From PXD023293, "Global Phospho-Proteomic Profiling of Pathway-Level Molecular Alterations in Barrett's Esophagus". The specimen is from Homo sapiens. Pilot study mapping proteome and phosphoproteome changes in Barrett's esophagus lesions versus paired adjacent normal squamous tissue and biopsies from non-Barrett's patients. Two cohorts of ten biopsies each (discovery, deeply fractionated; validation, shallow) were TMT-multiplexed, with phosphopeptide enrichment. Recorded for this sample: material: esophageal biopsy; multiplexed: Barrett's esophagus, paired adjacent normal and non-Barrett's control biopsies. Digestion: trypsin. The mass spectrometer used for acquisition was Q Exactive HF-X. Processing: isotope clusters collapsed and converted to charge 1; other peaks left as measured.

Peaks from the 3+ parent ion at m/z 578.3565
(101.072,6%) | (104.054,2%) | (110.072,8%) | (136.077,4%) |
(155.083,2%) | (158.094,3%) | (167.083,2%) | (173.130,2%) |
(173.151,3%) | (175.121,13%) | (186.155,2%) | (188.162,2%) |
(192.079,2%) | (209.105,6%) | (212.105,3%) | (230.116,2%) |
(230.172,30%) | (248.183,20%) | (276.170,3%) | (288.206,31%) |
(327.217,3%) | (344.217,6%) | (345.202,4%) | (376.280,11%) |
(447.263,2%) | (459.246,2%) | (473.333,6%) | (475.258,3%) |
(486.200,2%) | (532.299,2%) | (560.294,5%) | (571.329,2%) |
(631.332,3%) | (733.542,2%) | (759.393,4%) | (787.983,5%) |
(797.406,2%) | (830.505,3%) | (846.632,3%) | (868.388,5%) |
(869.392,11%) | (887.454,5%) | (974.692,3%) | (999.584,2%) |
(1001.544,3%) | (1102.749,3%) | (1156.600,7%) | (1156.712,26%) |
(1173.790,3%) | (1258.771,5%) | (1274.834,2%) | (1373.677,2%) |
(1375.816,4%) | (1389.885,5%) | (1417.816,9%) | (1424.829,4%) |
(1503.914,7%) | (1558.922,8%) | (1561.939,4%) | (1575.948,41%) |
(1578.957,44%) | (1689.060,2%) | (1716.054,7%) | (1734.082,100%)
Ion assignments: imm(Q) at 101.072 | cleaved tag at 230.172 | b1 at 345.202 | y1 at 376.280 | b2 at 459.246 | a3 at 532.299 | b3 at 560.294 | b4 at 631.332 | y2 at 733.542 | b5 at 759.393 | y3 at 846.632 | b6 at 887.454 | y4 at 974.692 | y5 at 1102.749 | y6 at 1173.790 | y7 at 1274.834
ID: [+229.1629]-DNTAQQIK[+229.1629]K[+229.1629] 0.90
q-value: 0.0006
Neutral mass: 1732.048 Da